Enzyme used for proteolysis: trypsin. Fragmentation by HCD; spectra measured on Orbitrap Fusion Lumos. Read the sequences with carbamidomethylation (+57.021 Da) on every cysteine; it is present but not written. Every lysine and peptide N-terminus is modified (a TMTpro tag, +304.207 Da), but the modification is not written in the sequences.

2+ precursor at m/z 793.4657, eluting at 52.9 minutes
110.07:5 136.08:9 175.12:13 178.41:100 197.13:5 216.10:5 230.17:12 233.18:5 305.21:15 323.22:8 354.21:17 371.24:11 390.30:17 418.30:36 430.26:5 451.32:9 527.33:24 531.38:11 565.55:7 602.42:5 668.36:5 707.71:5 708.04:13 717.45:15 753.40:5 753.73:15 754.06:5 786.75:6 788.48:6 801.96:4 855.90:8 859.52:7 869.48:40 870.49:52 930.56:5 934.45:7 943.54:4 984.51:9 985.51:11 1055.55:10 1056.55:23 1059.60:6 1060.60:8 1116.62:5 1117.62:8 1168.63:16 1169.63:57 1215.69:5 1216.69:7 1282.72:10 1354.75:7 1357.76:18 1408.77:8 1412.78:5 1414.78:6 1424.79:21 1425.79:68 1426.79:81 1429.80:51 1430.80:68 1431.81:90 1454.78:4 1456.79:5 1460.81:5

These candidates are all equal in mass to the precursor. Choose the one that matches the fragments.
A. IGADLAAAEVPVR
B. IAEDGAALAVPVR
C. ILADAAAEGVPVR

Candidate C, ILADAAAEGVPVR.

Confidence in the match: 99%
Annotation: y1 at 175.12, y3 at 371.24, y5 at 527.33, y9 at 869.48, y10 at 984.51, y11 at 1055.55, y12 at 1168.63, b1 at 418.30, b2 at 531.38, b3 at 602.42, b4 at 717.45, b5 at 788.48, b6 at 859.52, b7 at 930.56, b8 at 1059.60, b9 at 1116.62, b10 at 1215.69, y3-NH3 at 354.21, a1 at 390.30, tag ion at 305.21, b8 iso1 at 1060.60